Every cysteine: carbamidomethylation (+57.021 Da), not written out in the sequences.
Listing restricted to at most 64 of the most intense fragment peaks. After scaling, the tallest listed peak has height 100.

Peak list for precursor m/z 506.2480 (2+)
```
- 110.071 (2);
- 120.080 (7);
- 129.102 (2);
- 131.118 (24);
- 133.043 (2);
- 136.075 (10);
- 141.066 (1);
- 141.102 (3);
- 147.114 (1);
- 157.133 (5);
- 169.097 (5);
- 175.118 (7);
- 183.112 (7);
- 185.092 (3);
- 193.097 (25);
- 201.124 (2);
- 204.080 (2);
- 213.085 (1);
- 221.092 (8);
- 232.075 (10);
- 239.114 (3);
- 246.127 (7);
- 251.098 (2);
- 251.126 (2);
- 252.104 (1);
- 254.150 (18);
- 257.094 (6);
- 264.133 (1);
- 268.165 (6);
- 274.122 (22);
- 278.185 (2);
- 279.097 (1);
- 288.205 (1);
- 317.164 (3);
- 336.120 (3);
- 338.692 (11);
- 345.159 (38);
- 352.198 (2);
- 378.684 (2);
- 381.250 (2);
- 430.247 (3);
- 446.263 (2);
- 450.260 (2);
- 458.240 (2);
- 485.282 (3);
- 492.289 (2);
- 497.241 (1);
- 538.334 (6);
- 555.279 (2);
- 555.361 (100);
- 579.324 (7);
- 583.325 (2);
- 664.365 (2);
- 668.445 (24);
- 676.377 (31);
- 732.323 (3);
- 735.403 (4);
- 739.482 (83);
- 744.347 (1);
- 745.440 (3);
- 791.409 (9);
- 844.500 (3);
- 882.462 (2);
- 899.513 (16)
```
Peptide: GYDPSGLFR
Certainty: secure, 98%
Formula: C46H66N12O14
Explained intensity: 21%
Bond coverage: 5 of 8
Protein match: Tensin 1 (Tns1, A0A8I6A656)
Position in protein: 783-791
Species: Rattus norvegicus
Measured neutral mass: 1010.481 Da
Order taken from the database: G1-Y2, G6-F8
Labelled peaks:
676.38 y6
193.10 a2
338.69 y6²⁺
136.08 imm(Y)
791.41 y7
221.09 b2
120.08 imm(F)
579.32 y5
175.12 y1
336.12 b3
492.29 y4
497.24 precursor-H2O²⁺

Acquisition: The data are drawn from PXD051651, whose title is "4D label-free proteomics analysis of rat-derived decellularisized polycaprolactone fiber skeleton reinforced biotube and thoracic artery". The sample comes from Rattus norvegicus. The sample: material: decellularized polycaprolactone fiber reinforced biotube. Digested with trypsin. The peptide ions were fragmented by HCD; the mass spectrometer was Orbitrap Fusion.